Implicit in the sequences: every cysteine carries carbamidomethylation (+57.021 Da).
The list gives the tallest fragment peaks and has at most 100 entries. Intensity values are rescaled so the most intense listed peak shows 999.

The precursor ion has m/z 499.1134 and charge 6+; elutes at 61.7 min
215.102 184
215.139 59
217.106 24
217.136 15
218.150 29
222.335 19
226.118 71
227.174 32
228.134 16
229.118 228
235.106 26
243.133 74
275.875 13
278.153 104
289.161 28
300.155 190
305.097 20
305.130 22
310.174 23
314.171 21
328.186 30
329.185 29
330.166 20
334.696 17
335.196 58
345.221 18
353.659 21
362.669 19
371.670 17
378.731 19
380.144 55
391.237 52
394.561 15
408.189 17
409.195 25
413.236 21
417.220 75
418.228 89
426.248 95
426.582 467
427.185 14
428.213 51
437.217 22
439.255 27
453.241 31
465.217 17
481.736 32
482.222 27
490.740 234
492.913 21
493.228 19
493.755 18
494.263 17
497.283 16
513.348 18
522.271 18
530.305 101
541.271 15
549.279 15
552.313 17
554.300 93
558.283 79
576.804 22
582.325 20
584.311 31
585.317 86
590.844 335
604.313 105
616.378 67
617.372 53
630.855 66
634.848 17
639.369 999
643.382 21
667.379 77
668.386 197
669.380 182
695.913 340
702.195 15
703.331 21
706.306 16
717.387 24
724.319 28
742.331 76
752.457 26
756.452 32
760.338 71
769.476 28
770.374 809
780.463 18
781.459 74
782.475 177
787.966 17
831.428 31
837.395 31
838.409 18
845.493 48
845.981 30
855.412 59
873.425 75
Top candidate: EGKGEGTTLIEALDAILPPSRPTEKPLR isolated at M+1, fairly confident, 90%
Mods: none; Chemical formula: C131H222N36O43; Calculated monoisotopic mass: 2987.6291 Da; Bond coverage: 11 of 27; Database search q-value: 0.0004; Protein: Elongation factor 1-alpha (PSYICH_LOCUS10810, A0A9P0CXA2); Protein positions: 220-247; Protein's organism: Psylliodes chrysocephalus; Precursor neutral mass: 2988.637 Da (M+1 peak); Stretches of unproven order: E1-T8, A12-L13, P19-E24, K25-R28
What each peak is: y4 (513.348), y10 2+ (590.844), y11 2+ (639.369), y11 3+ (426.582), y12 2+ (695.913), y13 2+ (752.457), y14 2+ (787.966), y15 2+ (845.493), y18 3+ (668.386), b8 (760.338), b9 (873.425), b9 2+ (437.217), b10 2+ (493.755), b11 2+ (558.283), y10-NH3 2+ (582.325), y11-NH3 2+ (630.855), b8-H2O (742.331), b8-H2O 2+ (371.670), b9-H2O (855.412), b9-H2O 2+ (428.213), b11-H2O 2+ (549.279), int ALD (300.155), int IEA (314.171), int LDAI (413.236)

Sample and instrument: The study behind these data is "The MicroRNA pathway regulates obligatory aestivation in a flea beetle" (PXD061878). Material from Psylliodes chrysocephalus was analysed. Sample conditions: material: whole body, adult females (pool of 4). Enzyme used for proteolysis: trypsin. How were the spectra acquired? On Q Exactive, using HCD.